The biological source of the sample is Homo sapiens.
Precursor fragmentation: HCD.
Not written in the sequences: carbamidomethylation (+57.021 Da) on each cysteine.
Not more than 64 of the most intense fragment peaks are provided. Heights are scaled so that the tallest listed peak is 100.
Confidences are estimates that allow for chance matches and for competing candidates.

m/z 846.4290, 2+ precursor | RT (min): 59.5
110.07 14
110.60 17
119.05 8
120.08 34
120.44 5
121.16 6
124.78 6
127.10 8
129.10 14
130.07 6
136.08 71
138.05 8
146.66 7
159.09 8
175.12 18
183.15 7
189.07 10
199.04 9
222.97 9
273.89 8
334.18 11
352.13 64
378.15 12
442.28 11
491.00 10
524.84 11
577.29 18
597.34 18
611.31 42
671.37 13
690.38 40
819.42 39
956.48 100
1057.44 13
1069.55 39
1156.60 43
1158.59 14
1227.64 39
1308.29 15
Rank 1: MGYIASLHELATTER - confident, 99%
Molecular formula: C73H118N20O24S | Monoisotopic mass: 1690.8349 Da | Precursor error: +5.1 ppm | Share of listed intensity explained: 60% | From protein: Alsin (ALS2, Q96Q42) | Protein positions: 689-703 | Species: Homo sapiens | Measured neutral mass: 1690.843 Da | Order not shown by the fragments: M1-G2, A11-E14
Interpreted peaks:
110.07 14 imm(H)
110.60 17 ?
119.05 8 ?
120.08 34 ?
120.44 5 ?
121.16 6 ?
124.78 6 ?
127.10 8 ?
129.10 14 ?
130.07 6 ?
136.08 71 imm(Y)
138.05 8 ?
146.66 7 ?
159.09 8 ?
175.12 18 y1
183.15 7 ?
189.07 10 b2
199.04 9 ?
222.97 9 ?
273.89 8 ?
334.18 11 ?
352.13 64 b3
378.15 12 ?
442.28 11 ?
491.00 10 ?
524.84 11 ?
577.29 18 y5
597.34 18 ?
611.31 42 ?
671.37 13 ?
690.38 40 y6
819.42 39 y7
956.48 100 y8
1057.44 13 ?
1069.55 39 y9
1156.60 43 y10
1158.59 14 ?
1227.64 39 y11
1308.29 15 ?